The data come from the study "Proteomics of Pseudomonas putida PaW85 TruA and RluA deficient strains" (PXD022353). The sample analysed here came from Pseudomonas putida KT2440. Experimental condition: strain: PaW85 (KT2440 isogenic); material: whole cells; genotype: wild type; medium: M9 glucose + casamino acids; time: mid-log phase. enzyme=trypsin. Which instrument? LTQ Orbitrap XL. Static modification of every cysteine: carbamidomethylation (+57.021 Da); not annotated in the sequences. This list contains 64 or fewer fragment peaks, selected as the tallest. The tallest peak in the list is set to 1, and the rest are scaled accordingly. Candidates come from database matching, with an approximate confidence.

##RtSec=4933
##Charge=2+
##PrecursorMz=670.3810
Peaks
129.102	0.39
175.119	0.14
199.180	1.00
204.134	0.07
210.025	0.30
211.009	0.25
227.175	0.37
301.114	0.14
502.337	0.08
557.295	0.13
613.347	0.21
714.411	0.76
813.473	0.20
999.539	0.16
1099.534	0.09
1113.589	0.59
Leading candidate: IINGEVPDGLKGK (confidence 99%)
Molecular formula: C59H102N16O19; Mass error: -2.4 ppm; Backbone bonds with an ion: 6 of 12; Protein match: Chaperone protein ClpB (clpB, Q88Q71); Protein positions: 223-235; Order not fixed by the main ion series: G4-E5, P7-D8, G9-K11, G12-K13
Peak annotations: {"y2": 204.134, "y5": 502.337, "y7": 714.411, "y8": 813.473, "y10": 999.539, "y11": 1113.589, "y11++": 557.295, "b2": 227.175, "y1-H2O": 129.102, "a2": 199.180, "internal NGE": 301.114}